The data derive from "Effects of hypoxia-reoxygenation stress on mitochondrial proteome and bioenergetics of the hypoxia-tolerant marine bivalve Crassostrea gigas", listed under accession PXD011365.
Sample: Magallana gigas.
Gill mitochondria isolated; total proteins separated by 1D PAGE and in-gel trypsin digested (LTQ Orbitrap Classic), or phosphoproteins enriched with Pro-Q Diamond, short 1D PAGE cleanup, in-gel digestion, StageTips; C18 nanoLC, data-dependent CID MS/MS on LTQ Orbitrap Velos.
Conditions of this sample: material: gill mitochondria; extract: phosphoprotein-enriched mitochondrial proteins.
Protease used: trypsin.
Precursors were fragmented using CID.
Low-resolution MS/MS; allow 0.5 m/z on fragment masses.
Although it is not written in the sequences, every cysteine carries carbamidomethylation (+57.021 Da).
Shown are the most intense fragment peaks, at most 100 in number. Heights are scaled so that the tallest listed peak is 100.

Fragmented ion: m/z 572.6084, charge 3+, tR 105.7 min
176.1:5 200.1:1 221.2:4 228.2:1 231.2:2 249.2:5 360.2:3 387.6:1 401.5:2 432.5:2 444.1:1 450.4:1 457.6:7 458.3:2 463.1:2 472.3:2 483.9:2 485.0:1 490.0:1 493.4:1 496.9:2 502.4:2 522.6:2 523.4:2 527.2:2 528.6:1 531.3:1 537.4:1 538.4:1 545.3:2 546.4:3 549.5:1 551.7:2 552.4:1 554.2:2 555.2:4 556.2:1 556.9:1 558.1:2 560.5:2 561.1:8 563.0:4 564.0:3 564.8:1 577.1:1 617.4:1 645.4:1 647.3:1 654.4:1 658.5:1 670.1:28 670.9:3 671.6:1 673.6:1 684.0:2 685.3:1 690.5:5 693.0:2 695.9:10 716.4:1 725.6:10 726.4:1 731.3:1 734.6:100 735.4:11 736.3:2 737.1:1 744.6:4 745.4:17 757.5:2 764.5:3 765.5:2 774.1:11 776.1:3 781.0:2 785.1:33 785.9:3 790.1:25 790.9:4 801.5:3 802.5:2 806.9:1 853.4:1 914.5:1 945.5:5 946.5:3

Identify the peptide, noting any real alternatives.
FTEWCEVFDQVKK
ID confidence: 0.99

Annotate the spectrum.
734.6	y11²⁺
785.1	y12²⁺
670.1	y10²⁺
725.6	y11-H2O²⁺
249.2	b2
221.2	a2
764.5	y6
360.2	b3-H2O
432.5	y7²⁺
765.5	y6 M+1

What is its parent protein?
Sema domain-containing protein (A0A8W8HRI7), residues 504 to 516; number of other genes with the same peptide: 3.

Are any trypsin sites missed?
Yes, 1; the enzyme did not cut after K12.

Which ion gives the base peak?
The ion y11²⁺ accounts for m/z 734.6: the last 11 residues (EWCEVFDQVKK), charge 2+.